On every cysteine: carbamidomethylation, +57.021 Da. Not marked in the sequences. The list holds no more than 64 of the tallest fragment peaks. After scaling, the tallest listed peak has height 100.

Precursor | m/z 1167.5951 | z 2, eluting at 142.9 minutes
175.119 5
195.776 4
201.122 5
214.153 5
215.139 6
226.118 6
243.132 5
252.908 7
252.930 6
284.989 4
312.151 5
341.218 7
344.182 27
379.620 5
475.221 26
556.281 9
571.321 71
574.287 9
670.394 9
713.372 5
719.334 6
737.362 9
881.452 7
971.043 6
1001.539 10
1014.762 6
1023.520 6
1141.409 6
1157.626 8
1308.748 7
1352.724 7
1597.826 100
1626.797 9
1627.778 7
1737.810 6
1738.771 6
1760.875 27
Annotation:
y1: 175.119
y5: 571.321
y6: 670.394
y9: 1001.539
y11: 1157.626
y15: 1597.826
y16: 1760.875
b2: 215.139
b3: 344.182
b4: 475.221
b5: 574.287
b6: 737.362
b5-H2O: 556.281
b6-H2O: 719.334
internal-SL: 201.122
internal-LE: 243.132
Candidate peptides: {"TLEMVYPVDEGVMSLVPALDR": "99%"}
Elemental formula: C103H168N24O33S2; Calculated monoisotopic mass: 2333.1647 Da; Intensity explained: 72%; Bonds covered: 10 of 20; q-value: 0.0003; Source protein: glutamate synthase (NADH) (NEMVEDRAFT_v1g168875, A7SC78); Location: 333-353; Protein's organism: Nematostella vectensis; Measured neutral mass: 2333.176 Da; Stretches of unproven order: T1-L2, P7-E10, G11-V12, M13-L15, P17-D20

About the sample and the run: Species: Nematostella vectensis. For digestion, trypsin was used. MS2 spectra: HCD, acquired on Q Exactive.